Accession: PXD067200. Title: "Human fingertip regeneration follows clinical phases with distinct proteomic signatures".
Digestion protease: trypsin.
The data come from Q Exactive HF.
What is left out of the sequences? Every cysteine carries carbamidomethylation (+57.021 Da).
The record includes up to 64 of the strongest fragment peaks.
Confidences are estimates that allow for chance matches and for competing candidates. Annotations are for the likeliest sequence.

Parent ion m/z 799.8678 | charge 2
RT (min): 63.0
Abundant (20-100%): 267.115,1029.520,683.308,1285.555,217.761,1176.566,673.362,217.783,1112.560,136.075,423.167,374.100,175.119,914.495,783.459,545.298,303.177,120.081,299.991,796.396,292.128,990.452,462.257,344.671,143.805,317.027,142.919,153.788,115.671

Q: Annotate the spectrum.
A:
a2 267.115
y8 1029.520
y9 1176.566
y5 673.362
y9-CH4SO 1112.560
imm Y 136.075
b3 423.167
y1 175.119
y7 914.495
y4 545.298
y2 303.177
int YQ 292.128

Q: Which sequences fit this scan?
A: MYQM(+15.99)DIQQELQR
Assignment confidence: 0.99

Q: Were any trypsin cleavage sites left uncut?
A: No site was missed.

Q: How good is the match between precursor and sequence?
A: Computed m/z 799.8687, giving -1.1 ppm error.

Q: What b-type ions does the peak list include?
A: b3.